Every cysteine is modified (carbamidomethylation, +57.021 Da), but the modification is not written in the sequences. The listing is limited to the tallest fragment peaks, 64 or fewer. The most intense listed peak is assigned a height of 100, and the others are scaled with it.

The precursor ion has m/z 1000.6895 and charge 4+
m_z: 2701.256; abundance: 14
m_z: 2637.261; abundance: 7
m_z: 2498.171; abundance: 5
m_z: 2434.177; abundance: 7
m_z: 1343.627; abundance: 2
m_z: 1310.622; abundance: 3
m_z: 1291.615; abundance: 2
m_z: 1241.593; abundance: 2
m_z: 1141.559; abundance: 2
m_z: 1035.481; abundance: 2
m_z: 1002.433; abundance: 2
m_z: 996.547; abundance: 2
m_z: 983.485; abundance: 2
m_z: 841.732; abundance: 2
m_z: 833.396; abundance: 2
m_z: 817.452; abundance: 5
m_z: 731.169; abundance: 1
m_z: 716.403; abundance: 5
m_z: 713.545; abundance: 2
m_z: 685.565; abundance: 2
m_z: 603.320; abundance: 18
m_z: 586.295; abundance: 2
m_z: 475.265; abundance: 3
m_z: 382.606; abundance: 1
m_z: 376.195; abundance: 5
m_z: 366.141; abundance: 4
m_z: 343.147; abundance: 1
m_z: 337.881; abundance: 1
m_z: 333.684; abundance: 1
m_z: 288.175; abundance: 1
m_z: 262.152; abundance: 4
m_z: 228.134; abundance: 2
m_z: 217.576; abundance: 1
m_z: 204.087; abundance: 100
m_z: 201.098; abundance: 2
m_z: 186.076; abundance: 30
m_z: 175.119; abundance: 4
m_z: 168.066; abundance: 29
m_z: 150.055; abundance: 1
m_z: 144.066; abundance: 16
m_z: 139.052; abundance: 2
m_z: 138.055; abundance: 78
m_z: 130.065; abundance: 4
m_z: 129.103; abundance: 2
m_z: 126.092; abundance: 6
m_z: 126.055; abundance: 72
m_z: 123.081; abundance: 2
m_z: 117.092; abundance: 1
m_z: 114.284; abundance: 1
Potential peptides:
- CSLTGKWTNDLGSN(+1501.56)M(+15.99)TIGAVNSR: probable, 90%
Modified residues: an N-glycan of composition HexNAc5Hex3 on N14 and oxidation on M15 | Explained intensity: 70% | Backbone bonds with an ion: 8 of 22 | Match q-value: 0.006 | Protein match: Avidin (AVD, P02701) | Position in protein: 28-50
Interpreted peaks:
175.119,y1
262.152,y2
376.195,y3
475.265,y4
603.320,y6
716.403,y7
817.452,y8
833.396,b7
586.295,y6-NH3
343.147,b3-H2O
138.055,ox HexNAc fragment
144.066,ox HexNAc fragment
168.066,ox HexNAc-2H2O
186.076,ox HexNAc-H2O
204.087,ox HexNAc
366.141,ox HexHexNAc
2498.171,Y0
2701.256,Y1
228.134,internal-GAV

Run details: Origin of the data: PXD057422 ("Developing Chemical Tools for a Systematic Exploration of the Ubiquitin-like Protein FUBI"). Taxon: Homo sapiens. Experimental condition: strain: HEK293T; material: cell lysate pulldown; extract: neutravidin affinity pulldown. Digestion enzyme: trypsin. The instrument used was Orbitrap Exploris 480. Fragments with a clear isotope pattern were recalculated as singly charged ions.